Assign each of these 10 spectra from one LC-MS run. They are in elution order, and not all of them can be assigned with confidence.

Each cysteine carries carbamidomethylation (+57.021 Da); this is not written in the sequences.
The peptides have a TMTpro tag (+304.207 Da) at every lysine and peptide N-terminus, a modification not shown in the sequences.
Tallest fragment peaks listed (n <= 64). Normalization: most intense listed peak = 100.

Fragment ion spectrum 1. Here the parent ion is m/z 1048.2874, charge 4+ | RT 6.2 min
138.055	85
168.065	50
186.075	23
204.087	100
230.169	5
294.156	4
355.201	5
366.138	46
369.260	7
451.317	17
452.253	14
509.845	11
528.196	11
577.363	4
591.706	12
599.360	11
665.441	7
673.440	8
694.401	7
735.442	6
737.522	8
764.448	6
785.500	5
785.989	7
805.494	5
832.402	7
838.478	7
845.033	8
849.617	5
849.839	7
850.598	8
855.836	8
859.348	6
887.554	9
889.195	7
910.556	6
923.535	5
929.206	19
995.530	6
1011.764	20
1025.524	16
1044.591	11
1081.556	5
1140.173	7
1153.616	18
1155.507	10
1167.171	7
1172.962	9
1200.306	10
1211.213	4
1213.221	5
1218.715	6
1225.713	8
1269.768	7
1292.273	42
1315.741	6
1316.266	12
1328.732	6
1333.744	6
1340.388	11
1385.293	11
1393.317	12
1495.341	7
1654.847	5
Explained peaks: none made
Suggested sequence: no reliable match

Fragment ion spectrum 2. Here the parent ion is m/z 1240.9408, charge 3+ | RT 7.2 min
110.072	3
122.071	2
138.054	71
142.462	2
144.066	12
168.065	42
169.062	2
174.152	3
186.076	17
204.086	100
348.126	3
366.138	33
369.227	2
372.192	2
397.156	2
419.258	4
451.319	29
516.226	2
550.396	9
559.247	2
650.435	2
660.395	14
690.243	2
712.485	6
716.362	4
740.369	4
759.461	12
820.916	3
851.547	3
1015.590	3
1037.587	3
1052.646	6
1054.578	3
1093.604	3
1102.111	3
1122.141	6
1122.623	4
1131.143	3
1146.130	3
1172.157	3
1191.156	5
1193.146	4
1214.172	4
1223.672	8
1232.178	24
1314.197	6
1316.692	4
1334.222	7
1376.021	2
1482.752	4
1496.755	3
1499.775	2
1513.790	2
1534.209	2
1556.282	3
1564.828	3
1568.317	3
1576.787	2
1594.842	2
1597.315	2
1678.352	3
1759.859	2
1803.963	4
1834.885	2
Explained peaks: y1 +K 451.319; y2 +V 550.396; y5 +SLT 851.547; y7 +SN 1052.646; b1 +N 419.258; b3 +LQ 660.395; b4 +V 759.461; b11 1496.755; ox HexNAc fragment 138.054; ox HexNAc fragment 144.066; ox HexNAc-2H2O 168.065; ox HexNAc-H2O 186.076; ox HexNAc 204.086; ox HexHexNAc 366.138; Y1^2+ 1232.178; Y5^2+ 1576.787
Suggested sequence: NLQVYN[Glycan:HexNAc4Hex4]ATSNSLTVK
Conf.: highly likely, 90%

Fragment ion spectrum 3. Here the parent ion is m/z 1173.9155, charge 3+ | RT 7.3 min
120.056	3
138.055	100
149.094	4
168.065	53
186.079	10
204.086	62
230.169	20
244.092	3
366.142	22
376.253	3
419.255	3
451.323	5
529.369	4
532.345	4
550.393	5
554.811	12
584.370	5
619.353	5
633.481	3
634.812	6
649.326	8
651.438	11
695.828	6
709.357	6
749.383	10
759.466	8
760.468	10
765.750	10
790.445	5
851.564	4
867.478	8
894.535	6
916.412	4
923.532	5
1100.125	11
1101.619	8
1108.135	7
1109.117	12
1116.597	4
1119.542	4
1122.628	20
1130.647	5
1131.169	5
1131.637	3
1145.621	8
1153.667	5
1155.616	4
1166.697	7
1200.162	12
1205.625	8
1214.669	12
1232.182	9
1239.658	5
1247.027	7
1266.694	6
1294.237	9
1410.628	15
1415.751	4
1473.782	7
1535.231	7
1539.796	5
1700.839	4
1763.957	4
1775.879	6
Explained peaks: y1 +K 451.323; y2 +V 550.393; y3 +T 651.438; y5 +SL 851.564; y8 +TSN 1153.667; b1 +N 419.255; b2 +L 532.345; b4 +QV 759.466; ox HexNAc fragment 138.055; ox HexNAc-2H2O 168.065; ox HexNAc-H2O 186.079; ox HexNAc 204.086; ox HexHexNAc 366.142; Y0^2+ 1130.647; Y1^2+ 1232.182; b4 iso1 760.468
Suggested sequence: NLQVYN[Glycan:HexNAc3Hex4]ATSNSLTVK at M+2
Conf.: highly likely, 90%

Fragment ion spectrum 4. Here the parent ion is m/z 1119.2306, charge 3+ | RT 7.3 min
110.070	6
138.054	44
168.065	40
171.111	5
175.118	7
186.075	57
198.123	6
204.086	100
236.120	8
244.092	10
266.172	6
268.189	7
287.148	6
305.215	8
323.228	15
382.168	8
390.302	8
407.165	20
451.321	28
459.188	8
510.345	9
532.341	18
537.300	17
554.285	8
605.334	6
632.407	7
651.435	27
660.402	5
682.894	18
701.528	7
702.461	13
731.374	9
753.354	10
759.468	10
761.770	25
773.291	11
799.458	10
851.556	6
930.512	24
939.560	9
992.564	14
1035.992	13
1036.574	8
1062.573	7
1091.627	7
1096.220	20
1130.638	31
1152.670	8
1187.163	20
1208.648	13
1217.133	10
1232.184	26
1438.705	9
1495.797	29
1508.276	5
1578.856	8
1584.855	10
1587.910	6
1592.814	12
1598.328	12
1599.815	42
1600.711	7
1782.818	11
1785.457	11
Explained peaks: y1 +K 451.321; y3 +TV 651.435; y5 +SL 851.556; b2 +NL 532.341; b3 +Q 660.402; b4 +V 759.468; b6 +YN 1036.574; b8 +AT 1208.648; b12-NH3 1592.814; a3 632.407; ox HexNAc fragment 138.054; ox HexNAc-2H2O 168.065; ox HexNAc-H2O 186.075; ox HexNAc 204.086; Y0^2+ 1130.638; Y1^2+ 1232.184; intact tag 305.215
Suggested sequence: NLQVYN[Glycan:HexNAc3Hex3]ATSNSLTVK
Conf.: highly likely, 90%

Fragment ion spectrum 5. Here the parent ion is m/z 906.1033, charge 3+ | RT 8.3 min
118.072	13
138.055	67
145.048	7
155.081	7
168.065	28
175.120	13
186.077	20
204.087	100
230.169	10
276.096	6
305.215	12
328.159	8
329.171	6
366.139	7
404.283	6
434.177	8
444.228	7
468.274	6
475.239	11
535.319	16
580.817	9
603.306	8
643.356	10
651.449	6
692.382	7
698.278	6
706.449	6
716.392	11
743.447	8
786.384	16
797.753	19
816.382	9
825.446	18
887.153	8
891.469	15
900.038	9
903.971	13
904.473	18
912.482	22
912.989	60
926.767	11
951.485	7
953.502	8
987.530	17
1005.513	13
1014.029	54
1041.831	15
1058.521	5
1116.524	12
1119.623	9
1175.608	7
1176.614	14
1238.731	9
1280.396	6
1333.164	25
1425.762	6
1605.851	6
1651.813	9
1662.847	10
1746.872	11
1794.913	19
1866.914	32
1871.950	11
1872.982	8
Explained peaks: y1 +R 175.120; y3 +WN 475.239; y4 +Q 603.306; y5 +L 716.392; y8 +AIS 987.530; y10 +ST 1175.608; b1 +V 404.283; b2 +M 535.319; y6-NH3 786.384; b6-NH3 891.469; ox HexNAc fragment 138.055; ox HexNAc-2H2O 168.065; ox HexNAc-H2O 186.077; ox HexNAc 204.087; ox HexHexNAc 366.139; Y0^2+ 912.482; Y1^2+ 1014.029; intact tag 305.215
Suggested sequence: VMN[Glycan:HexNAc2Hex3]STAISLQWNR
Conf.: highly likely, 90%

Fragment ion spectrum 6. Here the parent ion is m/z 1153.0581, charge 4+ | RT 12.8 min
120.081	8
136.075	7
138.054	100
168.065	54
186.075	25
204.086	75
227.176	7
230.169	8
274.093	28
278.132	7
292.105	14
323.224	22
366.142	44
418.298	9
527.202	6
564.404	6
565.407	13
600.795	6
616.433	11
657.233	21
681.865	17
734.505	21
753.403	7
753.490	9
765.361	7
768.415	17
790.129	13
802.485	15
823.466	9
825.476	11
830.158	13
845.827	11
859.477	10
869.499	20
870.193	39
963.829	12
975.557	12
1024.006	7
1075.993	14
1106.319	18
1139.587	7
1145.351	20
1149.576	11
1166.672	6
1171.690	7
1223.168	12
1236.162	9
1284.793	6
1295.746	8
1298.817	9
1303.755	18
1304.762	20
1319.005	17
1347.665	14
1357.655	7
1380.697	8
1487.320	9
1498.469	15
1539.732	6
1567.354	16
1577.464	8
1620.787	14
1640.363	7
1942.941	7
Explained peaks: y2 +IK 564.404; y4 +GL 734.505; b3 +VVL 616.433; b4 +H 753.490; ox HexNAc fragment 138.054; ox HexNAc-2H2O 168.065; ox HexNAc-H2O 186.075; ox HexNAc 204.086; ox NeuAc-H2O 274.093; ox NeuAc 292.105; ox HexHexNAc 366.142; ox HexHexNAcNeuAc 657.233; Y1^3+ 869.499; Y1^2+ 1303.755; Y4^2+ 1567.354; internal LI 227.176; imm. Y 136.075; y2 iso1 565.407
Suggested sequence: VVLHPN[Glycan:HexNAc4Hex5NeuAc2]YSQVDIGLIK at M+1
Conf.: highly likely, 90%

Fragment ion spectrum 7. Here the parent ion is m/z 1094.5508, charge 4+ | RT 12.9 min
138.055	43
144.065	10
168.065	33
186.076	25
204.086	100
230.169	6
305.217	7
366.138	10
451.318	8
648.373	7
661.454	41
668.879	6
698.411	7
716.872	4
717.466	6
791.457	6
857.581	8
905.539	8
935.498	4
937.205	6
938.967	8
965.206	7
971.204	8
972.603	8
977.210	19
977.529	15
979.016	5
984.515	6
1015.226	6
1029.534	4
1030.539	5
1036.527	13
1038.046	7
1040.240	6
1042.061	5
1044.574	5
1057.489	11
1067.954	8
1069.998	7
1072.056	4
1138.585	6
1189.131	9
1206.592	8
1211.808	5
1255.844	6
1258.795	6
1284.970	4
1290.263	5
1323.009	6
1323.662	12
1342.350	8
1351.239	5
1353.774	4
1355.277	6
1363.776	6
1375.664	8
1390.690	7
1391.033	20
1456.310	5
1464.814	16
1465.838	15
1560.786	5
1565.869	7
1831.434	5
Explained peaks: y1 +K 451.318; y3 +PL 661.454; y5 +PV 857.581; y6 +D 972.603; y8^2+ +HW 648.373; ox HexNAc fragment 138.055; ox HexNAc fragment 144.065; ox HexNAc-2H2O 168.065; ox HexNAc-H2O 186.076; ox HexNAc 204.086; ox HexHexNAc 366.138; Y2^3+ 1044.574; Y1^2+ 1464.814
Suggested sequence: VNVVN[Glycan:HexNAc5Hex3Fuc1]STLAEVHWDPVPLK at M+2
Conf.: highly likely, 90%

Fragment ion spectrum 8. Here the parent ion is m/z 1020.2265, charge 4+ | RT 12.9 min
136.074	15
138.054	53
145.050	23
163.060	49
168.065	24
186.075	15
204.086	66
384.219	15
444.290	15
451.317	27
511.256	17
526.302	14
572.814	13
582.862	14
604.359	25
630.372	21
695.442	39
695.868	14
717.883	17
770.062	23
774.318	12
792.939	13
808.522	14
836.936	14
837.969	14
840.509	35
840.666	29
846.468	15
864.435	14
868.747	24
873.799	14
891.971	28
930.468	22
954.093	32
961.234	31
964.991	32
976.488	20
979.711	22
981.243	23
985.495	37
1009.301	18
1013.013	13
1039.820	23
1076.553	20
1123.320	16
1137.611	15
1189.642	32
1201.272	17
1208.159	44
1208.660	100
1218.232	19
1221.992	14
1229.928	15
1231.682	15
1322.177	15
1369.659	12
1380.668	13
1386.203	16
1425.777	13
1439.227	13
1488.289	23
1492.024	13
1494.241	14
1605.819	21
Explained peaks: y4 444.290; y5 +W 630.372; y7 +PI 840.509; y9^2+ +PN 526.302; ox HexNAc fragment 138.054; ox HexNAc-2H2O 168.065; ox HexNAc-H2O 186.075; ox HexNAc 204.086; Y3^4+ 695.868; Y1^2+ 1208.159; Y1^2+ iso1 1208.660
Suggested sequence: N[Glycan:HexNAc2Hex9]VTTVLNDPNPIWLVGR at M+1
Conf.: highly likely, 90%

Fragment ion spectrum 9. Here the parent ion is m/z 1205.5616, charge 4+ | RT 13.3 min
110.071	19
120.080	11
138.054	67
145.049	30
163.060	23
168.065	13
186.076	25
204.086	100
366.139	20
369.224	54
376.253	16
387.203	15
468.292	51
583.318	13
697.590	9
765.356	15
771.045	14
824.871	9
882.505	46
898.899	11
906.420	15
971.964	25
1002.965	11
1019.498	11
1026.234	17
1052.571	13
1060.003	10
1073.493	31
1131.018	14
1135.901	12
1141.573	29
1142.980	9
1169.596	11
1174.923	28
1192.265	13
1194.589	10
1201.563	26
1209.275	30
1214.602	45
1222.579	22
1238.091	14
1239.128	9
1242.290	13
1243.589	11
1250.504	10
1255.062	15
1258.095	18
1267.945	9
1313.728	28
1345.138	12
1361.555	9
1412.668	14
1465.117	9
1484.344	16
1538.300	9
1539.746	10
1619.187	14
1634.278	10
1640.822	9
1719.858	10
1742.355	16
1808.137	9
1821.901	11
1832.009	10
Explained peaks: y3 +PPR 369.224; y4 +V 468.292; y5 +D 583.318; y8 +SVL 882.505; y12 1313.728; b1 +A 376.253; b7 1141.573; b12-NH3^2+ 824.871; b13-NH3^2+ 906.420; b15-NH3^2+ 1019.498; ox HexNAc fragment 138.054; ox HexNAc-2H2O 168.065; ox HexNAc-H2O 186.076; ox HexNAc 204.086; ox HexHexNAc 366.139; Y1^3+ 1214.602; Y0^2+ 1719.858; imm. H 110.071; imm. F 120.080
Suggested sequence: AVYQCN[Glycan:HexNAc2Hex6]TSNEHGYLLANAFVSVLDVPPR at M+2
Conf.: highly likely, 90%

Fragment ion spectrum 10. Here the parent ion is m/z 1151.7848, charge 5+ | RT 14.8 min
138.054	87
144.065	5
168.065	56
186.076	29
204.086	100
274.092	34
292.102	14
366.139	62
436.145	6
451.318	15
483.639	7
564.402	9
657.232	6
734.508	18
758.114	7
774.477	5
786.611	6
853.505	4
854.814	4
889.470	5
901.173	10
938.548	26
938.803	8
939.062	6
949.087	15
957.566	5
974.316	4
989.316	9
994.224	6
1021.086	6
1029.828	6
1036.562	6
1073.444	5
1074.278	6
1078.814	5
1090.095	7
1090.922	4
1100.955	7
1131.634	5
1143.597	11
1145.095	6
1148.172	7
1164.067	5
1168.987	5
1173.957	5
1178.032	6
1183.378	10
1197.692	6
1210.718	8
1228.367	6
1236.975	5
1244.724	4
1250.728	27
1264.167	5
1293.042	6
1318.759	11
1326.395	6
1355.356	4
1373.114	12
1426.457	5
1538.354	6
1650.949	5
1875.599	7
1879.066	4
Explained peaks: y1 +K 451.318; y2 +I 564.402; y4 +GL 734.508; y12 1650.949; b4 774.477; b11^2+ 949.087; b19^3+ 938.548; ox HexNAc fragment 138.054; ox HexNAc fragment 144.065; ox HexNAc-2H2O 168.065; ox HexNAc-H2O 186.076; ox HexNAc 204.086; ox NeuAc-H2O 274.092; ox NeuAc 292.102; ox HexHexNAc 366.139; ox HexHexNAcNeuAc 657.232; Y1^3+ 1250.728; Y4^3+ 1426.457; Y1^2+ 1875.599
Suggested sequence: QLVEIEKVVLHPNYSQVDIGLIK plus an N-glycan near 2206 Da; its composition is open, taking the precursor as the M+2 isotope peak
Conf.: highly likely, 90%

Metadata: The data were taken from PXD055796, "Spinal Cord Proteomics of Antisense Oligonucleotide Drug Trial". The sample was taken from Homo sapiens. Recorded for this sample: run type: fraction series; material: spinal cord tissue; extract: high-pH reversed-phase peptide fraction; fraction: 05. The proteins were cleaved with trypsin. Spectra from Orbitrap Astral, fragmentation method HCD.